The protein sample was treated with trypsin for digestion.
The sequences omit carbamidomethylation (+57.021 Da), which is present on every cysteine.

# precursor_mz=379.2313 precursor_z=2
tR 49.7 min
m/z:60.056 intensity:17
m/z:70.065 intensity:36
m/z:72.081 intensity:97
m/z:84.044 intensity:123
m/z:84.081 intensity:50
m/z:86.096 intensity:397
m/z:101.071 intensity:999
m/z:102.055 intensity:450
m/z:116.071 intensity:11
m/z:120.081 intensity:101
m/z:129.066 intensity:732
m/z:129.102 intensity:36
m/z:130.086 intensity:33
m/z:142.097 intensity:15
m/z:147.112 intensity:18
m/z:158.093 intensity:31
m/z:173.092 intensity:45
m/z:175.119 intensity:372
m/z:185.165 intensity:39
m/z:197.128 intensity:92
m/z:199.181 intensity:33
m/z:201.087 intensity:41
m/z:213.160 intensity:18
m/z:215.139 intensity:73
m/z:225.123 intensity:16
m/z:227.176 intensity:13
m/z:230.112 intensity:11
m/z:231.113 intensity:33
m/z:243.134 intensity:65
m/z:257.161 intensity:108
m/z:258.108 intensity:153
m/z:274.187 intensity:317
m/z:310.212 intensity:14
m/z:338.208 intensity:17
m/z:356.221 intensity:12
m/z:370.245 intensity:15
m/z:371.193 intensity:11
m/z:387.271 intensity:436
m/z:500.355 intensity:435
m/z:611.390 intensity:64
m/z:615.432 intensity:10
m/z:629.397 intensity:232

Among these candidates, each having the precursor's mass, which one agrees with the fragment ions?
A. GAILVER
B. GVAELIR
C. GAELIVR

Choice C (GAELIVR). Per candidate, the matched b and y ions number 3 for A, 1 for B and 8 for C.

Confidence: confident, 99%
Peak assignments: 72.081 = Imm-V, 84.044 = Imm-E-H2O, 86.096 = Imm-L/I, 101.071 = a2, 102.055 = Imm-E, 129.066 = b2, 158.093 = y1-NH3, 173.092 = AE-CO internal, 175.119 = y1, 185.165 = IV-CO internal, 199.181 = LI-CO internal, 201.087 = AE internal, 213.160 = IV internal, 215.139 = EL-CO internal, 225.123 = EL-H2O internal, 227.176 = LI internal, 230.112 = a3, 243.134 = EL internal, 257.161 = y2-NH3, 258.108 = b3, 274.187 = y2, 338.208 = ELI-H2O internal, 356.221 = ELI internal, 370.245 = y3-NH3, 371.193 = b4, 387.271 = y3, 500.355 = y4, 611.390 = y5-H2O, 629.397 = y5